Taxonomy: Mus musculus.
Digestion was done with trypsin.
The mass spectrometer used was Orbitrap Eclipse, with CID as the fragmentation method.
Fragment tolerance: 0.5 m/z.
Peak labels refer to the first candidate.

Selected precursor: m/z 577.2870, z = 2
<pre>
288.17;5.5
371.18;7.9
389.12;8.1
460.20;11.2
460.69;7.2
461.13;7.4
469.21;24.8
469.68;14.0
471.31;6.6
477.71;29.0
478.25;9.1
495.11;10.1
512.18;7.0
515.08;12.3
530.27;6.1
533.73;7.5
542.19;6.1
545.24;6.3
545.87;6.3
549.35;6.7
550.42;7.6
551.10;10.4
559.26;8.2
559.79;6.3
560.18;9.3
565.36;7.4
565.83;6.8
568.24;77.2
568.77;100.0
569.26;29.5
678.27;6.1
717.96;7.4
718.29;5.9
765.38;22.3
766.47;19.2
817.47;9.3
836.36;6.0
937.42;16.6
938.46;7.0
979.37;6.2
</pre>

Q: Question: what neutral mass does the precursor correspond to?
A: 1152.559 Da, which is the difference m/z − 1.00728 multiplied by 2.

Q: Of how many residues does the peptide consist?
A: It contains 10 residues.

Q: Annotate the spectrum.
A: y2+ (288.17), b4-H2O+ (371.18), b4+ (389.12), y8-H2O++ (460.20), y8++ (469.21), y4+ (549.35), parent-H2O++ (568.24), y5+ (678.27), y6+ (765.38), y7+ (836.36), y8+ (937.42), y8+ 13C (938.46), b9+ (979.37)

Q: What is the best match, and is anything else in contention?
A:
1. ICTASENFLR (0.99)

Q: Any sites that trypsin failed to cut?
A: It has none.

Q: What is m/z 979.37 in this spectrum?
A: What appears at m/z 979.37 is b9+, namely the first 9 residues (ICTASENFL), charge 1+.

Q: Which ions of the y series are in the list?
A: y2, y4, y5, y6, y7 and y8.

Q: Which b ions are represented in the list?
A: b4 and b9.